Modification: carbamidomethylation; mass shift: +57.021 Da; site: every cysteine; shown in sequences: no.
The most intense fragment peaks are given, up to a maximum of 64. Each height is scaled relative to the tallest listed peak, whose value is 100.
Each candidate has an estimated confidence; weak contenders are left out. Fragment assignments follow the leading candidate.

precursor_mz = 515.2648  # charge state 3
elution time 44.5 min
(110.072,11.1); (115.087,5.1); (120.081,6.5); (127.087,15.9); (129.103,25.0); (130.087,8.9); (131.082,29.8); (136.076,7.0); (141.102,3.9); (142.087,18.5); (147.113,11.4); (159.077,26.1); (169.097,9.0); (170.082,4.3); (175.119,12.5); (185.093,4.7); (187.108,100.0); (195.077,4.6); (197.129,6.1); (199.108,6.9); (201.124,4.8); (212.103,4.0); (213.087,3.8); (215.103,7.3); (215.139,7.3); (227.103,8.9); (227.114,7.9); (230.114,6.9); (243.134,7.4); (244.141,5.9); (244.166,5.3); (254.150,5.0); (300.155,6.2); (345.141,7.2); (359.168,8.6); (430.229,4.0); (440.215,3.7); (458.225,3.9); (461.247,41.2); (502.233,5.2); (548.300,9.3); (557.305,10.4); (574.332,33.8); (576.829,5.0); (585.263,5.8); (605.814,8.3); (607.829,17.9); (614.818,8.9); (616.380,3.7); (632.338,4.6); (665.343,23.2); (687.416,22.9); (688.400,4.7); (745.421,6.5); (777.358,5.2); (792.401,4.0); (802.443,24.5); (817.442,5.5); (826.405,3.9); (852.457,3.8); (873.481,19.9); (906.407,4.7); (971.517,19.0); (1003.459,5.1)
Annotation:
ion	m/z
y5	632.338
y6 +I	745.421
y8 +PE	971.517
y10 2+ +SR	607.829
y11 2+ +D	665.343
b2 +DV	215.103
a2	187.108
internal DSR	359.168
Proposed peptide: DVDSRPEIQRLDT
Probability: 90%
Share of listed intensity explained: 26%
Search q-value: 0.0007
Protein's organism: Mus musculus
Precursor neutral mass: 1542.773 Da
Order not fixed by the main ion series: D1-V2, S4-R5, P6-E7, Q9-T13

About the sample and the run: Taxonomy: Mus musculus. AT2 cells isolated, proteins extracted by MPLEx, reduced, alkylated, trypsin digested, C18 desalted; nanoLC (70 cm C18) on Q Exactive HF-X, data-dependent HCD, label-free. The sample: strain: C57BL/6J; material: isolated lung alveolar type 2 cells; genotype: wild type (WT/CreERT). Protein digestion was performed with trypsin. The method of fragmentation was HCD.